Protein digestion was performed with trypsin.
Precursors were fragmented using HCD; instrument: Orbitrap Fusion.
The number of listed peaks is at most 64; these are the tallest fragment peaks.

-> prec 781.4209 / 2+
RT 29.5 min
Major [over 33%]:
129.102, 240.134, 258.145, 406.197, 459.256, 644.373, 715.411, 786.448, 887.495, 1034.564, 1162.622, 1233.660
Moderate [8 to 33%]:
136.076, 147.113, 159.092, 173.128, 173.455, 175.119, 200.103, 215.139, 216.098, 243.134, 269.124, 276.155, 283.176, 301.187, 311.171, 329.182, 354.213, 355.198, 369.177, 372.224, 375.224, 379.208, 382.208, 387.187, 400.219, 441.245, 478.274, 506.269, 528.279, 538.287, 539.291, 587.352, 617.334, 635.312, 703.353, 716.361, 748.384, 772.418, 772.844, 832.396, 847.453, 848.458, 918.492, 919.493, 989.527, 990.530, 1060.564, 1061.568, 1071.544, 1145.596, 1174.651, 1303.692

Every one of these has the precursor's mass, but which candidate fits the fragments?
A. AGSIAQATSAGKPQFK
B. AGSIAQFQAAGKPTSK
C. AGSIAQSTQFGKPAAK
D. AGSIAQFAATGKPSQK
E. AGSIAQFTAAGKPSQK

It is E, AGSIAQFTAAGKPSQK. The counts of b and y ions that match are 9 for A, 10 for B, 10 for C, 13 for D and 15 for E.

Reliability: near certain, 98%
Peak identities: [(147.113, "y1"), (459.256, "y4"), (587.352, "y5"), (644.373, "y6"), (715.411, "y7"), (786.448, "y8"), (887.495, "y9"), (1034.564, "y10"), (1162.622, "y11"), (1233.660, "y12"), (617.334, "y12^2+"), (216.098, "b3"), (329.182, "b4"), (400.219, "b5"), (528.279, "b6"), (129.102, "y1-18"), (258.145, "y2-17"), (441.245, "y4-18"), (1145.596, "y11-17"), (311.171, "b4-18"), (382.208, "b5-18"), (301.187, "a4"), (372.224, "a5"), (772.418, "precursor-18^2+"), (200.103, "internal AQ"), (283.176, "internal GKP"), (354.213, "internal AGKP")]